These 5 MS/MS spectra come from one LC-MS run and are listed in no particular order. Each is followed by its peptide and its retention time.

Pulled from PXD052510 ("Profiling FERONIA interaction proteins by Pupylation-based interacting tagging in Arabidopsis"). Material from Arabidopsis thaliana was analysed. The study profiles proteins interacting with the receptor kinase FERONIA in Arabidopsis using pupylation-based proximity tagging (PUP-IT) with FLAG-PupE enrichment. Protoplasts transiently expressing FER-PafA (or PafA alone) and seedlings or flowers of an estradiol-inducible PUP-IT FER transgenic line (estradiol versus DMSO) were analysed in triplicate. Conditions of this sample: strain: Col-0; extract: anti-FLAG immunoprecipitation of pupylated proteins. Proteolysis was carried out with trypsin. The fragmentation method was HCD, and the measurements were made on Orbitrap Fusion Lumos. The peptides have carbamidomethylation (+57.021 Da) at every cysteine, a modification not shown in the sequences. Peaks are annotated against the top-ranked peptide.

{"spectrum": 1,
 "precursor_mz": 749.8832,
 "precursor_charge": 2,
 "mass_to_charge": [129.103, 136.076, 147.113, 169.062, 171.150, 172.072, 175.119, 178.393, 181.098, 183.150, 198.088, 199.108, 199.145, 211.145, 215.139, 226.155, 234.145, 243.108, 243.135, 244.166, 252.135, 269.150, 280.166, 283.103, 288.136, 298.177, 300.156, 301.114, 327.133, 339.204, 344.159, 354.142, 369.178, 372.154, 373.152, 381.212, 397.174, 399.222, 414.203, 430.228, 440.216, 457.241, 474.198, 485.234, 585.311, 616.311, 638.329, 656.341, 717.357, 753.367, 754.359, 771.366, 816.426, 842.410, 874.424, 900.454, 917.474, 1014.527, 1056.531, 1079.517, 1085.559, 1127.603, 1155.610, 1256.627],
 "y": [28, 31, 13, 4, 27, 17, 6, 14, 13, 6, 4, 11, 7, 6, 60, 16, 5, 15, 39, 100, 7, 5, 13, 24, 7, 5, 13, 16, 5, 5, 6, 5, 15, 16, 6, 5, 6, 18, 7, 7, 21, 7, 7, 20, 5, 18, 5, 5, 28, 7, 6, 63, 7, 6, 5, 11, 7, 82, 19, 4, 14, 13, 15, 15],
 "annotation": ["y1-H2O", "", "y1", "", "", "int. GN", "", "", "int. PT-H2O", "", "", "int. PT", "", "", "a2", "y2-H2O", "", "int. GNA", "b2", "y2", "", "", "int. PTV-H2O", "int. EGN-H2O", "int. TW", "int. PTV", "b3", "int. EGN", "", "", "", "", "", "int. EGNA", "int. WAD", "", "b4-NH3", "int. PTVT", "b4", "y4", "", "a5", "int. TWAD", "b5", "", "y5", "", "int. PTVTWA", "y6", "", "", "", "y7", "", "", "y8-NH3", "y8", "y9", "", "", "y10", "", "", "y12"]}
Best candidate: LEGNAPTVTWADPK
Assignment confidence: 0.99
Retention time: 24.1 min

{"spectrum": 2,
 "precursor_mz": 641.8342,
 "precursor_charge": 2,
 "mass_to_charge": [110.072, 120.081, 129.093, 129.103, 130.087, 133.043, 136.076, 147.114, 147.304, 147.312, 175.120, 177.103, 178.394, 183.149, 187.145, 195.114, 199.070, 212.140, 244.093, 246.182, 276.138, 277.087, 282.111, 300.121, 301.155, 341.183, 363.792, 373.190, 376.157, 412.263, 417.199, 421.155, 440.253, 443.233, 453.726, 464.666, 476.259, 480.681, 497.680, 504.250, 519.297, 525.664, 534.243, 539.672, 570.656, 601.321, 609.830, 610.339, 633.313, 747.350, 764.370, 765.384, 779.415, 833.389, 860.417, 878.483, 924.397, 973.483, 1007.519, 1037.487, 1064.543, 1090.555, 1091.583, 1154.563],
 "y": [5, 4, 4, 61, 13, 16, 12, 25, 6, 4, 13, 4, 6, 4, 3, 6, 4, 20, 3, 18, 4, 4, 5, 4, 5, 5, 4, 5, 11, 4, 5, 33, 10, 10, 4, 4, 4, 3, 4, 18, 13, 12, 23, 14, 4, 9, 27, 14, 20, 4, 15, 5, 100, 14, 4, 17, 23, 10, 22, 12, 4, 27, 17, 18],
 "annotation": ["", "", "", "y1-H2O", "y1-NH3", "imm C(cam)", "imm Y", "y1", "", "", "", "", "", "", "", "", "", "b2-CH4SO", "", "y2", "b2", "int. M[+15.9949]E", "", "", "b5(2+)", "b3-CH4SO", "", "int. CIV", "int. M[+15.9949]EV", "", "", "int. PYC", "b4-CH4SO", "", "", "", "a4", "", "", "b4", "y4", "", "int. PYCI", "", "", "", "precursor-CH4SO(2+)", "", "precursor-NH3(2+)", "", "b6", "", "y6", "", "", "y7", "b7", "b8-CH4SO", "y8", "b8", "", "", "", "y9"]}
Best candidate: KM[+15.9949]EVPYCIVK
Assignment confidence: 0.99
Retention time: 17.9 min

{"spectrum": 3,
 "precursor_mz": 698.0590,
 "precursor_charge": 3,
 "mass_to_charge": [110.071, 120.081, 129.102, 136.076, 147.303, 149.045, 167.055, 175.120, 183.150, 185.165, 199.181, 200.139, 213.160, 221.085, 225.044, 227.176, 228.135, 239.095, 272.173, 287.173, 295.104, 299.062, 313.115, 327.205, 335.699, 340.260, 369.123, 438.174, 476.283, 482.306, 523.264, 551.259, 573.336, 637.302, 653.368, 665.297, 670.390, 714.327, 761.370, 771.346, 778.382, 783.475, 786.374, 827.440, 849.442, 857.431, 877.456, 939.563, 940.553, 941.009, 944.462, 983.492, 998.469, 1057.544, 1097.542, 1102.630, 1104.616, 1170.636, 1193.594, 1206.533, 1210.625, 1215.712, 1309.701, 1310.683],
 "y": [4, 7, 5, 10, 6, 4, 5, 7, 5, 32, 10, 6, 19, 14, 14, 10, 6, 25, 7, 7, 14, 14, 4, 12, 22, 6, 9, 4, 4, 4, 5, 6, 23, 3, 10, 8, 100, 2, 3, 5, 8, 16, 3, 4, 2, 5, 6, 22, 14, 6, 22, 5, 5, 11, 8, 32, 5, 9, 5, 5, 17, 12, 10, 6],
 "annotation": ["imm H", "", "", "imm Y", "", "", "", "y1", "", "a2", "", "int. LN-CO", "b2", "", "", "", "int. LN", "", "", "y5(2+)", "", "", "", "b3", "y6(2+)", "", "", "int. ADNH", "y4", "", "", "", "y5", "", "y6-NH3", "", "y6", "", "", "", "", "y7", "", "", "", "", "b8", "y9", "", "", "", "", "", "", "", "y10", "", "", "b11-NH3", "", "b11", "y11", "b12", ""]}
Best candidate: VLNLADNHLYGVIPPSITR
Assignment confidence: 0.99
Retention time: 31.0 min

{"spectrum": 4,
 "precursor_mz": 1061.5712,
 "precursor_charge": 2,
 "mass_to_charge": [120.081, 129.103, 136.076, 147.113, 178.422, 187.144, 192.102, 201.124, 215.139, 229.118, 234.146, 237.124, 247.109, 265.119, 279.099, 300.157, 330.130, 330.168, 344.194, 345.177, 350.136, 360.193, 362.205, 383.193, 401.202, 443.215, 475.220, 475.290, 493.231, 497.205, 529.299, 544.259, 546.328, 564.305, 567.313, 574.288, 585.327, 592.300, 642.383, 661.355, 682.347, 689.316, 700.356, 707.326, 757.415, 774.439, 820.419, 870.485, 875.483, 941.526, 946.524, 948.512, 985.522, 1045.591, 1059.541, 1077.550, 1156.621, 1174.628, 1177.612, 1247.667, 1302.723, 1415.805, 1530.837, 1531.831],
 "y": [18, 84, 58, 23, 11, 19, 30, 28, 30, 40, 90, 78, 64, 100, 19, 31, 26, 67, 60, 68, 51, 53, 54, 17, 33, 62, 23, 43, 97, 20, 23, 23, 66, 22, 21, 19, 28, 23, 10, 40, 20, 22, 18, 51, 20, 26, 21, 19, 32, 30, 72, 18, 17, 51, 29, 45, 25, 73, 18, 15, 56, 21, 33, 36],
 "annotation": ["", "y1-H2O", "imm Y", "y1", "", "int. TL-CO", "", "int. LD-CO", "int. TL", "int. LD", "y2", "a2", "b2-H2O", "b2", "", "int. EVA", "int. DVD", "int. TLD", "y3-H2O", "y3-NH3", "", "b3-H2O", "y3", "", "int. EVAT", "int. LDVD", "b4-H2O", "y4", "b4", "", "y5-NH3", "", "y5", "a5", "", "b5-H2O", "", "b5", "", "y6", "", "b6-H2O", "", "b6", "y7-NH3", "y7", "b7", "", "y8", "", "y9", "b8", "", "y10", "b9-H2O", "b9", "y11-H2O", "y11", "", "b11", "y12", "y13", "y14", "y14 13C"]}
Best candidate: YTLDVDLKEVATLDALQSK
Assignment confidence: 0.99
Retention time: 32.7 min

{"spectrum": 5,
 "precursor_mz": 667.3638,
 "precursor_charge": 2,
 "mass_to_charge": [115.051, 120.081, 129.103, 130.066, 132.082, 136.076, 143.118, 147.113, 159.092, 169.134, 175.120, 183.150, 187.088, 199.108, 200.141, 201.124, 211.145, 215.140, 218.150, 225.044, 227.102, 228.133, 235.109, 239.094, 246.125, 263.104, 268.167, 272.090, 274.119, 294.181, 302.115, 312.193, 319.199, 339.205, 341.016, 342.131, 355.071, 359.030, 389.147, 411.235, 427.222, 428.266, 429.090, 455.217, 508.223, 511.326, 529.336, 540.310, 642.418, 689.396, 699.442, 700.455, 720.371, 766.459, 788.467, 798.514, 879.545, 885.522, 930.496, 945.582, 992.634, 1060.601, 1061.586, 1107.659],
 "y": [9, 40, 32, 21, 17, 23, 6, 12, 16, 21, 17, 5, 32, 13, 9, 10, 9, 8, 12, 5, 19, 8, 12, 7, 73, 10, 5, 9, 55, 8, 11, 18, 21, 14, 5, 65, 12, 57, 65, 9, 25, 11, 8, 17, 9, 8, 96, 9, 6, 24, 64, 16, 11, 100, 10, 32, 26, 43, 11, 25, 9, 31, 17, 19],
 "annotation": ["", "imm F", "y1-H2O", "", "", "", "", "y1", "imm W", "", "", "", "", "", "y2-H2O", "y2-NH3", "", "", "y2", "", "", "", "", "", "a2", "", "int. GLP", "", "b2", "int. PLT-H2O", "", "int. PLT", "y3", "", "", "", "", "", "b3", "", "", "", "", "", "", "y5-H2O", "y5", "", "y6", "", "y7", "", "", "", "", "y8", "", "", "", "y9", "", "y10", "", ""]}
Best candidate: SWDFVGLPLTAK
Assignment confidence: 0.99
Retention time: 35.1 min